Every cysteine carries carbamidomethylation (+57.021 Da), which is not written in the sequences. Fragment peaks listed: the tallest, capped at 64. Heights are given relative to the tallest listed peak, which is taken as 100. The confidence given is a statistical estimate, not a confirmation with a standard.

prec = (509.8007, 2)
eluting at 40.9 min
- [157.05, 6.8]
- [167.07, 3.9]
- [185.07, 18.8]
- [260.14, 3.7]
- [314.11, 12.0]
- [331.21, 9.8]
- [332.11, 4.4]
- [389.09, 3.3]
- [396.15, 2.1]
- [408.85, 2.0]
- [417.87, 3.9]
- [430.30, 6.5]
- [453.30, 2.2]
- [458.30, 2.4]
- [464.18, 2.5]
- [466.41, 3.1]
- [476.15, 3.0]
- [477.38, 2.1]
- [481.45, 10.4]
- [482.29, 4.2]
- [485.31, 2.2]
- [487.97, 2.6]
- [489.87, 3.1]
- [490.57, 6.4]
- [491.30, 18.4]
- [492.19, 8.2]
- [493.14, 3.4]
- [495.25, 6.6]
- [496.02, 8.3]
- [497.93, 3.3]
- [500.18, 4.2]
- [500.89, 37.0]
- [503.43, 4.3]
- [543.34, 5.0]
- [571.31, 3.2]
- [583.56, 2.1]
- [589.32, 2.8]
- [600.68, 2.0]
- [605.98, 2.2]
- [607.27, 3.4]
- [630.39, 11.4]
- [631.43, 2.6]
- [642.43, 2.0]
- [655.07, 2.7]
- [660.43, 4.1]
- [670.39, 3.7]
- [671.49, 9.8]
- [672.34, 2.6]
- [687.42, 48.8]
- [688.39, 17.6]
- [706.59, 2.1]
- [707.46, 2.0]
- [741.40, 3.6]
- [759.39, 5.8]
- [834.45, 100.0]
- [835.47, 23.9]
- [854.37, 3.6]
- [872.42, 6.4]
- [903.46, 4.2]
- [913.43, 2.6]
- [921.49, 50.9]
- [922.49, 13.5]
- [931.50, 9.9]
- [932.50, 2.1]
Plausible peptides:
1. PSFGSLVALK | very high, 99%
Molecular formula: C48H79N11O13 | Observed mass: 1017.587 Da | Termini: one end was not made by the enzyme | Residues whose order the peaks leave open: none
Interpreted peaks:
  157.05 a2
  167.07 b2-H2O
  185.07 b2
  260.14 y2
  314.11 b3-H2O
  331.21 y3
  389.09 b4
  430.30 y4
  476.15 b5
  500.89 parent-H2O++
  543.34 y5
  571.31 b6-H2O
  589.32 b6
  630.39 y6
  631.43 y6 13C
  687.42 y7
  741.40 b8-H2O
  759.39 b8
  834.45 y8
  835.47 y8 13C
  854.37 b9-H2O
  872.42 b9
  903.46 y9-H2O
  921.49 y9
  922.49 y9 13C

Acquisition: Sample conditions: run type: standard; material: synthetic tryptic peptide pool. The measurements used Orbitrap Fusion ETD as the mass spectrometer and CID for fragmentation. Fragment tolerance: 0.5 m/z. Sample: chemically synthesised peptides.